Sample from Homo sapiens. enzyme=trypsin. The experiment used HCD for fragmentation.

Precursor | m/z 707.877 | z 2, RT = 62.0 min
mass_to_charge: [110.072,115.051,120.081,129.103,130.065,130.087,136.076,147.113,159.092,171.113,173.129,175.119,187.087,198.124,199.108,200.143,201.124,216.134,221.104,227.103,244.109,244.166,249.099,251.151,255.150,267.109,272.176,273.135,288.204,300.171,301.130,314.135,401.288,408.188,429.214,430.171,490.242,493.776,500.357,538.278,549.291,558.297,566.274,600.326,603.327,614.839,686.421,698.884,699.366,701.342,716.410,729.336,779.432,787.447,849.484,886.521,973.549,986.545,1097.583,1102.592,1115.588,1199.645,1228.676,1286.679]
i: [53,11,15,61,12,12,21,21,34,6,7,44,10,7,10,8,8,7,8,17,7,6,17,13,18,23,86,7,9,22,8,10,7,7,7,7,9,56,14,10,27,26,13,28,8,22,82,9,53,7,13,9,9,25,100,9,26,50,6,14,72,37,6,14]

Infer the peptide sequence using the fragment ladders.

The precursor at m/z 707.877 with charge 2+ has a neutral mass of 1413.739 Da.

y ladder from the C-terminus, baseline water + proton = 19.018:
y1 175.119: +156.101 = R
y2 288.204: +113.085 = L/I
y3 401.288: +113.084 = L/I
y4 500.357: +99.069 = V
y(n) 686.421: +186.064 = perhaps W, or A + D, or E + G (order unknown)
y(n) 849.484: +163.063 = Y
y(n) 986.545: +137.061 = H
y(n) 1115.588: +129.043 = E
y(n) 1228.676: +113.088 = L/I
Taking the last y ion from MH+ leaves 186.07 = W

b ladder, starting at 1.007 for a proton, read from the N-terminus:
b2 300.171: +299.164 = perhaps L/I + W (order unknown)
b3 429.214: +129.043 = E
b4 566.274: +137.060 = H
b5 729.336: +163.062 = Y

What the steps support is WLEHY(186.064 Da)VLLR; they leave the rest open. Each L may be isoleucine.

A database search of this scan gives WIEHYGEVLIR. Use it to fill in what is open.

186.064 Da is GE, whose residues add up to 186.064.
Its calculated mass is 1413.740 Da, and the precursor gives 1413.739.

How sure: 0.99
Assigned peaks: 110.072 = imm(H) | 136.076 = imm(Y) | 159.092 = imm(W) | 175.119 = y1 | 249.099 = internal EH-H2O | 267.109 = internal EH | 272.176 = a2 | 273.135 = internal HY-CO | 288.204 = y2 | 300.171 = b2 | 301.130 = internal HY | 401.288 = y3 | 429.214 = b3 | 430.171 = internal EHY | 493.776 = y8^2+ | 500.357 = y4 | 538.278 = a4 | 549.291 = y9-H2O^2+ | 558.297 = y9^2+ | 566.274 = b4 | 614.839 = y10^2+ | 686.421 = y6 | 699.366 = p-NH3^2+ | 701.342 = a5 | 729.336 = b5 | 849.484 = y7 | 986.545 = y8 | 1097.583 = y9-H2O | 1115.588 = y9 | 1228.676 = y10
Probable second peptide in the scan: KSPESVALIWER/2 at m/z 707.89, with 216.134 = b2 | 490.242 = y3 | 603.327 = y4 | 716.410 = y5 | 787.447 = y6 | 886.521 = y7 | 973.549 = y8 | 1102.592 = y9 | 1199.645 = y10 | 1286.679 = y11